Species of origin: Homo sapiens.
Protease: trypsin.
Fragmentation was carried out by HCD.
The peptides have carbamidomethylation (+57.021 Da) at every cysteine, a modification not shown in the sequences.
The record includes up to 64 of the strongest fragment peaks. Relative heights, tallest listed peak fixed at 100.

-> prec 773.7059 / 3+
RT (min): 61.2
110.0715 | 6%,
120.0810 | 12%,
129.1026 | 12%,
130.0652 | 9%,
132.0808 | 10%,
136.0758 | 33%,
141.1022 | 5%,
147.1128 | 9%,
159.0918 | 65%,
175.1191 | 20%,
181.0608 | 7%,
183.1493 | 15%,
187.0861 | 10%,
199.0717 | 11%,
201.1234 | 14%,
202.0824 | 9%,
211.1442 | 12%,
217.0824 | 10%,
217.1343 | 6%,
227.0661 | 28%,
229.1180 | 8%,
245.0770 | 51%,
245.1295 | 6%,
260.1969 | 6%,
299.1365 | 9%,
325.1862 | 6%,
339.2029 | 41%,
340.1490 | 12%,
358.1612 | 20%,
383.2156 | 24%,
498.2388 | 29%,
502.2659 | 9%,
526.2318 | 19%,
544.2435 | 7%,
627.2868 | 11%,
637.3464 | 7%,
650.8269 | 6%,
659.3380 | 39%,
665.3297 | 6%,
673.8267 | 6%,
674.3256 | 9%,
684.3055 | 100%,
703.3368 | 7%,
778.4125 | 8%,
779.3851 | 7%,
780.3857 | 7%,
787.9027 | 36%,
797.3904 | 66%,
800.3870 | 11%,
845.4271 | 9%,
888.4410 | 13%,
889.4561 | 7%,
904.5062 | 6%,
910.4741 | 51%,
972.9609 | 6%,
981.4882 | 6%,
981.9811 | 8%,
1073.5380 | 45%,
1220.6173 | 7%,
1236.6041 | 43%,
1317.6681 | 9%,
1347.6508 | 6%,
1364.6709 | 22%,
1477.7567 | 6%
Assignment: EDLWSNPLQYYLLGEDAHR
Confidence: 0.99
PTMs: none; Formula: C105H151N27O33; Calculated monoisotopic mass: 2318.0968 Da; Bonds covered: 15 of 18; From protein: Testis-specific Y-encoded-like protein 6 (TSPYL6, Q8N831); Location: 371-389; Stretches of unproven order: E1-D2, S5-N6, A17-H18
Annotation:
110.0715 | 6% (H immonium),
120.0810 | 12% (unassigned),
129.1026 | 12% (unassigned),
130.0652 | 9% (unassigned),
132.0808 | 10% (unassigned),
136.0758 | 33% (Y immonium),
141.1022 | 5% (unassigned),
147.1128 | 9% (unassigned),
159.0918 | 65% (W immonium),
175.1191 | 20% (y(1)),
181.0608 | 7% (unassigned),
183.1493 | 15% (internal-PL-CO),
187.0861 | 10% (unassigned),
199.0717 | 11% (unassigned),
201.1234 | 14% (internal-DL-CO),
202.0824 | 9% (internal-SN),
211.1442 | 12% (internal-PL),
217.0824 | 10% (a(2)),
217.1343 | 6% (unassigned),
227.0661 | 28% (b(2)-H2O),
229.1180 | 8% (internal-DL),
245.0770 | 51% (b(2)),
245.1295 | 6% (unassigned),
260.1969 | 6% (unassigned),
299.1365 | 9% (internal-SNP),
325.1862 | 6% (internal-NPL),
339.2029 | 41% (internal-PLQ),
340.1490 | 12% (b(3)-H2O),
358.1612 | 20% (b(3)),
383.2156 | 24% (y(3)),
498.2388 | 29% (y(4)),
502.2659 | 9% (internal-PLQY),
526.2318 | 19% (b(4)-H2O),
544.2435 | 7% (b(4)),
627.2868 | 11% (y(5)),
637.3464 | 7% (unassigned),
650.8269 | 6% (unassigned),
659.3380 | 39% (unassigned),
665.3297 | 6% (internal-PLQYY),
673.8267 | 6% (y(11)-H2O²⁺),
674.3256 | 9% (y(11)-NH3²⁺),
684.3055 | 100% (y(6)),
703.3368 | 7% (unassigned),
778.4125 | 8% (internal-PLQYYL),
779.3851 | 7% (y(7)-H2O),
780.3857 | 7% (y(7)-H2O+i),
787.9027 | 36% (y(13)²⁺),
797.3904 | 66% (y(7)),
800.3870 | 11% (unassigned),
845.4271 | 9% (unassigned),
888.4410 | 13% (y(15)²⁺),
889.4561 | 7% (unassigned),
904.5062 | 6% (unassigned),
910.4741 | 51% (y(8)),
972.9609 | 6% (y(16)-NH3²⁺),
981.4882 | 6% (y(16)²⁺),
981.9811 | 8% (y(16)²⁺+i),
1073.5380 | 45% (y(9)),
1220.6173 | 7% (unassigned),
1236.6041 | 43% (y(10)),
1317.6681 | 9% (unassigned),
1347.6508 | 6% (unassigned),
1364.6709 | 22% (y(11)),
1477.7567 | 6% (y(12))